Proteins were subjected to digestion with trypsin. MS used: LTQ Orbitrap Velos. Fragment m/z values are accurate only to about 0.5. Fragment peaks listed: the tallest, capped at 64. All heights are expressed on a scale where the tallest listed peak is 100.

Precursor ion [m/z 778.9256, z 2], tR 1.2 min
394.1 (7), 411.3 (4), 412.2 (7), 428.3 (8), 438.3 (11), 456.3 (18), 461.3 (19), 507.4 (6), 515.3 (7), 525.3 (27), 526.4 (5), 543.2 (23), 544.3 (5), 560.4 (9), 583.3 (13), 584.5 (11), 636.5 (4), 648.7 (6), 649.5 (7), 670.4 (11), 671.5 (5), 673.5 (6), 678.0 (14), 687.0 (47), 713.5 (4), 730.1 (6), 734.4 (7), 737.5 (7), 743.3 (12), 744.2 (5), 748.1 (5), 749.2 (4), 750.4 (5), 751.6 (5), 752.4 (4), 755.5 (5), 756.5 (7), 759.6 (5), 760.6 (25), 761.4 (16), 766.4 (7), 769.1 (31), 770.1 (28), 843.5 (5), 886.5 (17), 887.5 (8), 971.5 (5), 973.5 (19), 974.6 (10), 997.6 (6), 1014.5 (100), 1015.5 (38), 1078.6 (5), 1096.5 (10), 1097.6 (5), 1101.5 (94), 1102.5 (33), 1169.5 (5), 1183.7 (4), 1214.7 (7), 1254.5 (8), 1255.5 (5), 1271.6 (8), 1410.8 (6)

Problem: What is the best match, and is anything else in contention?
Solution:
- ALTGLSPDEIVSQVK, 99%

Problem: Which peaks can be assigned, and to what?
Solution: 461.3 (y4), 560.4 (y5 +V), 673.5 (y6 +I), 1014.5 (y9 +PDE), 1101.5 (y10 +S), 1214.7 (y11 +L), 1271.6 (y12 +G), 636.5 (y12^2), 687.0 (y13^2 +T), 743.3 (y14^2 +L), 456.3 (b5), 543.2 (b6 +S), 1096.5 (b11), 1183.7 (b12 +S), 1410.8 (b14 +QV), 1254.5 (y12-NH3), 678.0 (y13-H2O^2), 438.3 (b5-H2O), 525.3 (b6-H2O), 737.5 (b8-H2O), 1078.6 (b11-H2O), 428.3 (a5), 515.3 (a6), 526.4 (b6-H2O isotope), 544.3 (b6 isotope), 1015.5 (y9 isotope), 1097.6 (b11 isotope), 1102.5 (y10 isotope), 1255.5 (y12-NH3 isotope)

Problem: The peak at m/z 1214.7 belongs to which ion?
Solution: Ion y11 is the peak at m/z 1214.7: the last 11 residues (LSPDEIVSQVK), charge 1+.

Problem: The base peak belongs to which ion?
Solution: Ion: y9. m/z: 1014.5. Corresponds to the last 9 residues (PDEIVSQVK), charge 1+.

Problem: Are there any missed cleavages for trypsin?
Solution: None were missed.

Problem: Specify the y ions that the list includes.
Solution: y4, y5, y6, y9, y10, y11, y12, y13 and y14.